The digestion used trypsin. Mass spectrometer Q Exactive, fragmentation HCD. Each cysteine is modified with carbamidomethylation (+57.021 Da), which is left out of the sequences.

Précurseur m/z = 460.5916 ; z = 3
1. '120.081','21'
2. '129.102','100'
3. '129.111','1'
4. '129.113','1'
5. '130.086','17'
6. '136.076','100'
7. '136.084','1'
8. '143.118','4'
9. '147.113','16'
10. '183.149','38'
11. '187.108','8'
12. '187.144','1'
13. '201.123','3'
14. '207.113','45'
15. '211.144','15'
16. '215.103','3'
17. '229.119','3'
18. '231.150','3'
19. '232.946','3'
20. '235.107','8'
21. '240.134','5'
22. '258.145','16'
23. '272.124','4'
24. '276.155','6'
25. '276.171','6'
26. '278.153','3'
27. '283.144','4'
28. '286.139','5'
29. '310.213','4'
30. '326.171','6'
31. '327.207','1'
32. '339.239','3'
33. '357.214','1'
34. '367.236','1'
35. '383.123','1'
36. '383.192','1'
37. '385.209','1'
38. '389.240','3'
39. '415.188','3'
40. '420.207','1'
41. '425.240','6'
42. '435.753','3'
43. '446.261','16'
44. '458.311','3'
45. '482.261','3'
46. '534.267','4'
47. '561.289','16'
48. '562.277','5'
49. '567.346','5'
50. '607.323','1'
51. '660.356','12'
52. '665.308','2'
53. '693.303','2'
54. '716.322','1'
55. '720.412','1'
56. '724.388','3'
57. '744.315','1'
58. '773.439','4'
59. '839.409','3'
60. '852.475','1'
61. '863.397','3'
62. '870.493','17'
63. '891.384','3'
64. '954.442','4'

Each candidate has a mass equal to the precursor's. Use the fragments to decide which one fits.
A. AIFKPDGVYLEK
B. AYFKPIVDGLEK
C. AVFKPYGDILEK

Candidate B. Looking at matched b and y ions, we get 3 for A, 12 for B and 3 for C.

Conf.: 99%
Ions assigned: 120.081: F immonium, 129.102: y(1)-H2O, 130.086: y(1)-NH3, 136.076: Y immonium, 147.113: y(1), 183.149: int PI-CO, 187.108: int VD-CO, 207.113: a(2), 211.144: int PI, 215.103: int VD, 235.107: b(2), 258.145: y(2)-H2O, 272.124: int VDG, 276.155: y(2), 276.171: int FK, 286.139: int DGL, 310.213: int PIV, 339.239: int KPI, 385.209: int IVDG, 389.240: y(3), 425.240: int PIVD, 435.753: y(8)(2+), 446.261: y(4), 482.261: int PIVDG, 561.289: y(5), 607.323: b(5), 660.356: y(6), 720.412: b(6), 773.439: y(7), 852.475: y(8)-H2O, 870.493: y(8)